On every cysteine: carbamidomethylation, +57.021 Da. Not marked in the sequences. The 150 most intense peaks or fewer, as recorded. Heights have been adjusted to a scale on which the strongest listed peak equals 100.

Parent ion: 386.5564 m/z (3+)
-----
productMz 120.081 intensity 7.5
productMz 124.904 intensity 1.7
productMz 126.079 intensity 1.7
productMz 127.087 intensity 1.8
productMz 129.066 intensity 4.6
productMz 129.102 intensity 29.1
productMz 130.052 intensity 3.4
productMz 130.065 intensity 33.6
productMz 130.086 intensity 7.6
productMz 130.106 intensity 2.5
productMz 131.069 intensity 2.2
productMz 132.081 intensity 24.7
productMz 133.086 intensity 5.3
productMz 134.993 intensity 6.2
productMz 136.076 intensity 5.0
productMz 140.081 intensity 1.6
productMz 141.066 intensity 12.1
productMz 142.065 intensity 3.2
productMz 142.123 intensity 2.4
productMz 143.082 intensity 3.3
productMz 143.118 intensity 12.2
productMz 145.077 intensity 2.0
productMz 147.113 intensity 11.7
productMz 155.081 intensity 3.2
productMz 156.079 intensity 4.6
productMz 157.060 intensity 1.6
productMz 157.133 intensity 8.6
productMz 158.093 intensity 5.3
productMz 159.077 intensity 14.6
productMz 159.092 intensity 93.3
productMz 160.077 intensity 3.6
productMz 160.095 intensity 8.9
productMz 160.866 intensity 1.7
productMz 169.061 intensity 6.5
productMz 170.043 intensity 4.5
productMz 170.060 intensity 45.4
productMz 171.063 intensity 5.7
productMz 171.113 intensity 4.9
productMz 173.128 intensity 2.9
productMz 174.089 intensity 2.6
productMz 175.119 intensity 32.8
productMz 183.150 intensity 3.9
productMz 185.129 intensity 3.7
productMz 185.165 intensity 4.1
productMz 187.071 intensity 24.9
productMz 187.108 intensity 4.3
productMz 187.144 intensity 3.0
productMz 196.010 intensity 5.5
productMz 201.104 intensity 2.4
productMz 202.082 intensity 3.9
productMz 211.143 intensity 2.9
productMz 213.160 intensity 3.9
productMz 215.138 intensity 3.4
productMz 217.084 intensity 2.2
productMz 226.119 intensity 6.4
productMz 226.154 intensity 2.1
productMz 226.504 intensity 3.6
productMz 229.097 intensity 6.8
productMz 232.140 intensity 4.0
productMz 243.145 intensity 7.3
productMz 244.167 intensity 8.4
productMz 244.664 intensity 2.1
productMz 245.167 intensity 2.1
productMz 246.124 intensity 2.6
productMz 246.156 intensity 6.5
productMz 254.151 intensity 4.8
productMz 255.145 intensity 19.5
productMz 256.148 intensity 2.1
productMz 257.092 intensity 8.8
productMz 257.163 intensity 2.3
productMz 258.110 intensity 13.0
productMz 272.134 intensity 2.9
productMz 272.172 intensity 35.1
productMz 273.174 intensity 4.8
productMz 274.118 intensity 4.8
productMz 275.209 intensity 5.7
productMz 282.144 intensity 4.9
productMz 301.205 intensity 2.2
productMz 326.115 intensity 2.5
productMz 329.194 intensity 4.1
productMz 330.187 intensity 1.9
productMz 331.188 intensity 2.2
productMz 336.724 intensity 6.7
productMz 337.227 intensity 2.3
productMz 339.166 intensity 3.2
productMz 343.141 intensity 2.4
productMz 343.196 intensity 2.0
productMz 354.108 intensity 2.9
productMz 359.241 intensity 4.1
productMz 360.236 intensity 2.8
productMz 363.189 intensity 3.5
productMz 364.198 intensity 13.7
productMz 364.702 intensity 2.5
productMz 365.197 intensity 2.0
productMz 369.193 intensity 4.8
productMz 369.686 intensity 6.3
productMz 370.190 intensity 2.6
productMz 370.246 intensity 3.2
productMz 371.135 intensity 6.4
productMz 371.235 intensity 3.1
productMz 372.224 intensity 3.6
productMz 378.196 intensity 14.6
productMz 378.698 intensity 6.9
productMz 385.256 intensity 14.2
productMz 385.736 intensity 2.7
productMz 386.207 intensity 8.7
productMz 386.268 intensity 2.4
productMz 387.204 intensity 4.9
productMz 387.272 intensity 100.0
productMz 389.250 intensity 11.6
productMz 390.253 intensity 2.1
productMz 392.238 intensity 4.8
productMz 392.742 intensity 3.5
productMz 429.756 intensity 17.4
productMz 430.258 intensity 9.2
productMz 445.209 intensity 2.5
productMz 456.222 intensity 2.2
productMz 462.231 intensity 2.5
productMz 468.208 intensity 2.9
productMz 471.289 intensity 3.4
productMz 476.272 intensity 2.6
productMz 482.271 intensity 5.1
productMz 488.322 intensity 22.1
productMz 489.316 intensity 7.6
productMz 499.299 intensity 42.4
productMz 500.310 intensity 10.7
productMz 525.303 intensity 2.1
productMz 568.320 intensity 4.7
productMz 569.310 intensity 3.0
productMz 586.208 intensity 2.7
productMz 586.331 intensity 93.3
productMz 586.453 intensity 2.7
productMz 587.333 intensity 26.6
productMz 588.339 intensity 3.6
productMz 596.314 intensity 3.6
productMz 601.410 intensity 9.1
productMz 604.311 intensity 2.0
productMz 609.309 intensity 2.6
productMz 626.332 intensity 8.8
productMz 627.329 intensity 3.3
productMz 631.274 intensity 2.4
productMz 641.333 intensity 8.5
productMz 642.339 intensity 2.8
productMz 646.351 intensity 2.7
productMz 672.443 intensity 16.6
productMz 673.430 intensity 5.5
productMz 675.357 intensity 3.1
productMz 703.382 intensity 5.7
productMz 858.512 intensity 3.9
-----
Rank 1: EGLGEAIVNKK (prob. 0.99)
Calculated mass: 1156.6452 Da
Share of listed intensity explained: 18%
Backbone bonds with an ion: 8 of 10
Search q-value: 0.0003
Observed mass: 1156.647 Da
Stretches of unproven order: E1-G2, G4-E5
Ion assignments:
y1-H2O 129.102
b2 187.071
y4 488.322
y8++ 429.756
y6 672.443
a2 159.077
y1 147.113
y3 389.250
y8++ isotope 430.258
y5 601.410
y1-NH3 130.086
y6++ 336.724
b2-H2O 169.061
y2 275.209
b3-H2O 282.144
y7-H2O++ 392.238
y8 858.512
y3-NH3 372.224
y7-H2O++ isotope 392.742
y4-NH3 471.289
b4-H2O 339.166
b5-H2O 468.208
y6++ isotope 337.227
y5++ 301.205
y3 isotope 390.253
y4++ 244.664

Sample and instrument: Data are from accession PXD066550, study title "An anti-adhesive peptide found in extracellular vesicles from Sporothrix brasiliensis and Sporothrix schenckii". organism=Sporothrix sp. The protein sample was treated with trypsin for digestion. The measurements used Orbitrap Exploris 480 as the mass spectrometer and HCD for fragmentation.